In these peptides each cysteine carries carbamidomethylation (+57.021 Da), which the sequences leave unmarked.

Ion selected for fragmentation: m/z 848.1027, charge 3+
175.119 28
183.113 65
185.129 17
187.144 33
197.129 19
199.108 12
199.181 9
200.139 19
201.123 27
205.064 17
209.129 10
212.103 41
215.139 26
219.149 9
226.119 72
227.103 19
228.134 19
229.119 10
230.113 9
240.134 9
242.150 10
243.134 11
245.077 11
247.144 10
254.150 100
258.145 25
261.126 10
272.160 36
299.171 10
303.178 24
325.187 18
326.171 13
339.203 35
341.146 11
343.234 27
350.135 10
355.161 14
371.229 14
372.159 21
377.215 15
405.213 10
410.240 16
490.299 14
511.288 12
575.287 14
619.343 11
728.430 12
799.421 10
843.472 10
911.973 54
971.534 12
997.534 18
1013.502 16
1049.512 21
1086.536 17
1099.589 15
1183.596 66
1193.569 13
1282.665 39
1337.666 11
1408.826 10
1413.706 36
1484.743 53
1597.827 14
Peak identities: 175.12: y1, 377.22: y3, 490.30: y4, 619.34: y5, 997.53: y8, 1183.60: y10, 1282.67: y11, 1413.71: y12, 1484.74: y13, 1597.83: y14, 799.42: y14 2+, 911.97: y16 2+, 1086.54: y19 2+, 201.12: b2, 272.16: b3, 371.23: b4, 183.11: b2-H2O, 254.15: b3-H2O, 343.23: a4, 185.13: internal IA, 187.14: internal IT-CO, 197.13: internal IT-H2O, 215.14: internal IT, 219.15: internal VF-CO, 226.12: internal PQ, 240.13: internal KE-H2O, 242.15: internal QI, 243.13: internal EI, 247.14: internal VF, 258.15: internal KE, 339.20: internal PQI, 341.15: internal DPQ, 350.14: internal FSD, 405.21: internal SAVF, 410.24: internal PQIA
First choice: ISAVFSDPQIAMVGESYKEITTR (confidence 0.99)
Mods: none | Precursor mass error: +3.1 ppm | Explained intensity: 69% | Source protein: Dihydrolipoyl dehydrogenase (Dihydrolipoamide dehydrogenase) (VSAL_I2712, B6EM33) | Protein positions: 353-375 | Taxon: Aliivibrio salmonicida | Stretches of unproven order: I1-S2, F5-D7, P8-Q9, G14-E15, S16-K18

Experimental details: This sample is of Aliivibrio salmonicida LFI1238 origin. Digested with trypsin. Instrument and fragmentation method: Q Exactive, HCD.